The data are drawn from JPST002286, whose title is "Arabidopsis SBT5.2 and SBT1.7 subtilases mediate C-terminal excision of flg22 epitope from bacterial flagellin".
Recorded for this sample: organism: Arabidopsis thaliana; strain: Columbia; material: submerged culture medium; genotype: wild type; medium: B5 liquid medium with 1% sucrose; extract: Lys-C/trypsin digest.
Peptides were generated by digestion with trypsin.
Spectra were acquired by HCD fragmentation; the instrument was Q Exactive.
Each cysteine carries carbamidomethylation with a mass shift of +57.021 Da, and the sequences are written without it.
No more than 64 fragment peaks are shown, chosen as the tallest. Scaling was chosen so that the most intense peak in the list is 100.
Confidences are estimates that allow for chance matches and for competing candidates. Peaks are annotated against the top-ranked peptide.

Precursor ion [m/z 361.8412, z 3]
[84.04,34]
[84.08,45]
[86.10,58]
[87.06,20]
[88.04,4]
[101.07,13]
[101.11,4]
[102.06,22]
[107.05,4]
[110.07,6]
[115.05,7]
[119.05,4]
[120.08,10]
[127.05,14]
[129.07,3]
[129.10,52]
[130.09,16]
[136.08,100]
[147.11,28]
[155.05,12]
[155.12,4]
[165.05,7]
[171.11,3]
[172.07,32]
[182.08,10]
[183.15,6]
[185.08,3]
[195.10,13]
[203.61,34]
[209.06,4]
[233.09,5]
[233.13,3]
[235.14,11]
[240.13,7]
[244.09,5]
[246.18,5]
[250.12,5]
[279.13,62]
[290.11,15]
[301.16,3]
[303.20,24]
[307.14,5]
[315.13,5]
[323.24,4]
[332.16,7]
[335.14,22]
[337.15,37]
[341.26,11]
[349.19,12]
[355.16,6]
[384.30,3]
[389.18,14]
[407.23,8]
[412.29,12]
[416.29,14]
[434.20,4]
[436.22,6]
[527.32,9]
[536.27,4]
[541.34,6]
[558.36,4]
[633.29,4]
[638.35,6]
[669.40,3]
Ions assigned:
* 182.08 = y1 +Y
* 279.13 = y2 +P
* 407.23 = y3 +K
* 536.27 = y4 +E
* 172.07 = b2 +GN
* 335.14 = b3 +Y
* 434.20 = b4 +V
* 633.29 = y5-NH3
* 155.05 = b2-NH3
* 307.14 = a3
* 84.04 = immonium E-H2O
* 84.08 = immonium K-NH3
* 87.06 = immonium N
* 101.11 = immonium K
* 102.06 = immonium E
* 136.08 = immonium Y
Best match: GNYVNEKPY, 0.99
Molecular formula: C49H70N12O16 | Calculated mass: 1082.5033 Da | Precursor mass error: -1.4 ppm | Share of listed intensity explained: 42% | Backbone bonds with an ion: 7 of 8 | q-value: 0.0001